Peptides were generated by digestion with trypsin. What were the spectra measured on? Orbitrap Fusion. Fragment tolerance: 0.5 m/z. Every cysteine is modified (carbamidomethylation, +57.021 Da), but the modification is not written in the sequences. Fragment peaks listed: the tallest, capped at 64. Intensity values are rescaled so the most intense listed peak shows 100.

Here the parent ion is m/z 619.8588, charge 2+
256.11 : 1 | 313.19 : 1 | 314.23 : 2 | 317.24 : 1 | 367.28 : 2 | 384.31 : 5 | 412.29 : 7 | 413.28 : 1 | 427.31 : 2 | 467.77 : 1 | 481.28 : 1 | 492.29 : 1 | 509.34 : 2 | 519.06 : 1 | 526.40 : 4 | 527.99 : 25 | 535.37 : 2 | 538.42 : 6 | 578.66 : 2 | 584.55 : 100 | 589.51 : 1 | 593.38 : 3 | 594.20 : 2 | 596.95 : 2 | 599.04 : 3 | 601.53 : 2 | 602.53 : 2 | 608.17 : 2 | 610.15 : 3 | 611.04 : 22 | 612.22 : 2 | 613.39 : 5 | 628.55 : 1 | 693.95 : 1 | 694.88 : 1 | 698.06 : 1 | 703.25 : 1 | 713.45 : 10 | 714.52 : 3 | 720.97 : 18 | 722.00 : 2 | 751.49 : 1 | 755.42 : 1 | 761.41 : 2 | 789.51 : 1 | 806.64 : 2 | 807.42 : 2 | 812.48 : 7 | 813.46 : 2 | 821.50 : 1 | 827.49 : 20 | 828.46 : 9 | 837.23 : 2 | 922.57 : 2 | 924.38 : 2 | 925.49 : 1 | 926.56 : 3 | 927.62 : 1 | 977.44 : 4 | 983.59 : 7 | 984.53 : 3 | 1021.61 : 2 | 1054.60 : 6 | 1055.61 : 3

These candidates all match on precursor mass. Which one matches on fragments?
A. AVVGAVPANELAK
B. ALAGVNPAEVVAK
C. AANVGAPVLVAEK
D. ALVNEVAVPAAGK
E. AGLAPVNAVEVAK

It's B: ALAGVNPAEVVAK.

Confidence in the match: 99%
Assignments: 584.55 (y12(2+)) | 527.99 (y11(2+)) | 611.04 (precursor-H2O(2+)) | 827.49 (y8) | 713.45 (y7) | 828.46 (y8 M+1) | 412.29 (b5) | 983.59 (y10) | 1054.60 (y11) | 384.31 (a5) | 526.40 (b6) | 714.52 (y7 M+1) | 926.56 (y9) | 984.53 (y10 M+1) | 1055.61 (y11 M+1) | 509.34 (b6-NH3) | 1021.61 (b11) | 927.62 (y9 M+1) | 413.28 (b5 M+1)